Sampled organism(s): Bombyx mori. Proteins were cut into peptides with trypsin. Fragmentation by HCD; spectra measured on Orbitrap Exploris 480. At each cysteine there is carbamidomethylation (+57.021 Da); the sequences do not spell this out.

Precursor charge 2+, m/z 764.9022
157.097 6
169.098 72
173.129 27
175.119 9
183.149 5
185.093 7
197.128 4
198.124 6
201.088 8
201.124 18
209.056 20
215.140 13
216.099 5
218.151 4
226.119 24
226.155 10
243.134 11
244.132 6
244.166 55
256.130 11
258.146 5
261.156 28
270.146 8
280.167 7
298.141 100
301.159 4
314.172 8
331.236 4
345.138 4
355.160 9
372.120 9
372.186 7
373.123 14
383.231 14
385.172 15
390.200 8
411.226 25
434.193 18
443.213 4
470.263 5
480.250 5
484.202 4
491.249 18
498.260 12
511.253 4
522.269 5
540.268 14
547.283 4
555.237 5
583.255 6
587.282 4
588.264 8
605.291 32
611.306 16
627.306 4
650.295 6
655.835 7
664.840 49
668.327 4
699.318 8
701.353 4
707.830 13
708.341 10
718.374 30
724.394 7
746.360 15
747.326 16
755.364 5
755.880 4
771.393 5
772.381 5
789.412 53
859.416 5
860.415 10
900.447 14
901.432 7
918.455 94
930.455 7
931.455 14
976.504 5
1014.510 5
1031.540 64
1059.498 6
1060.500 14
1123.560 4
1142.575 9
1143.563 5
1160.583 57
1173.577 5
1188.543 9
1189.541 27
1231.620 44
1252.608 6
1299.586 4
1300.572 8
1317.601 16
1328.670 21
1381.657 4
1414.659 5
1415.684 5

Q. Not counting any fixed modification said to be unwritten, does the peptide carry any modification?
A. Modifications to report: none.

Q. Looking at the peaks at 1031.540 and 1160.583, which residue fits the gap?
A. A gap of 129.043 fits glutamate (E), residue mass 129.043.

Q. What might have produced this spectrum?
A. {"LSPAEIEALNTENK": "fairly confident, 90%"}

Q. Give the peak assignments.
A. 298.141 PAE internal, 918.455 y8, 169.098 PA internal, 1031.540 y9, 1160.583 y10, 789.412 y7, 664.840 y12^2, 1231.620 y11, 605.291 y5, 718.374 y6, 261.156 y2, 173.129 a2, 411.226 PAEI internal, 1328.670 y12, 201.124 b2, 491.249 y4, 611.306 PAEIEA internal, 385.172 SPAE internal, 540.268 PAEIE internal, 900.447 y8-H2O, 215.140 EI-CO internal, 498.260 b5, 243.134 EI internal, 256.130 SPA internal, 1142.575 y10-H2O, 390.200 y3, 588.264 y5-NH3, 314.172 AEI internal, 201.088 AE internal, 655.835 y12-H2O^2, 185.093 SP internal, 901.432 y8-NH3, 372.186 y3-H2O, 280.167 b3-H2O, 157.097 SP-CO internal, 244.132 y2-NH3, 1143.563 y10-NH3, 480.250 b5-H2O, 1014.510 y9-NH3, 470.263 a5, 216.099 NT internal, 772.381 y7-NH3, 701.353 y6-NH3, 587.282 y5-H2O, 443.213 AEIE internal

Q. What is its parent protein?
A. Eukaryotic translation initiation factor 3 subunit L (A0A8R2APX9), residues 176 to 189.

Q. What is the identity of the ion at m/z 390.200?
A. The ion at m/z 390.200 is y3, corresponding to the last 3 residues (ENK), charge 1+.

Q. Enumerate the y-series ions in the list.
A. y2, y3, y4, y5, y6, y7, y8, y9, y10, y11 and y12.

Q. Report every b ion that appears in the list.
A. b2 and b5.